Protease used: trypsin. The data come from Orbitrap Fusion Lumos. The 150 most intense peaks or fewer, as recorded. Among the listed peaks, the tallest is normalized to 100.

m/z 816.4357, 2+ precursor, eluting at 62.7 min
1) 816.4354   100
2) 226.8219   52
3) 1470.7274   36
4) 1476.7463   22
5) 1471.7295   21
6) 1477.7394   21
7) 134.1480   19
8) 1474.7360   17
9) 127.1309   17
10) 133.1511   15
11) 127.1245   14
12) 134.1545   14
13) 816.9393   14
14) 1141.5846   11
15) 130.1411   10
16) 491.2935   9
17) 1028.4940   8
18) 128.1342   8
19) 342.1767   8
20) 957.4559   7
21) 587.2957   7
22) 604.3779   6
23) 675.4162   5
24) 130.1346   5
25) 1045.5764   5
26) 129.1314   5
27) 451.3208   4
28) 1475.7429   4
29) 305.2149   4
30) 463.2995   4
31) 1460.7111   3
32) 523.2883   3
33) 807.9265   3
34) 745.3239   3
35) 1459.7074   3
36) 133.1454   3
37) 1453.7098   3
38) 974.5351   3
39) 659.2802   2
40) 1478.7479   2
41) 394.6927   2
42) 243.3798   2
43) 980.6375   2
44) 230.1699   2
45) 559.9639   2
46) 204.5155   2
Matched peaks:
587.30  y(5)+
957.46  y(9)+
1028.49  y(10)+ +A
1141.58  y(11)+ +L
491.29  b(1)+ +(tmtpro)-W
604.38  b(2)+ +L
675.42  b(3)+ +A
974.54  b(6)+ +GQN
1045.58  b(7)+ +A
342.18  y(3)-NH3+
463.30  a(1)+
807.93  precursor-NH3++
816.44  precursor++
305.21  tag ion
127.12  reporter
127.13  reporter
128.13  reporter
129.13  reporter
130.13  reporter
130.14  reporter
133.15  reporter
133.15  reporter
134.15  reporter
134.15  reporter
816.94  precursor++ M+1
Assignment: (tmtpro)-WLAGQNAPMPSR
Probability: 0.90
Monoisotopic mass: 1630.8574 Da; Precursor mass error: -0.4 ppm; Intensity explained: 59%; Measured neutral mass: 1630.857 Da; Residues the ladder does not order: G4-N6, P8-R12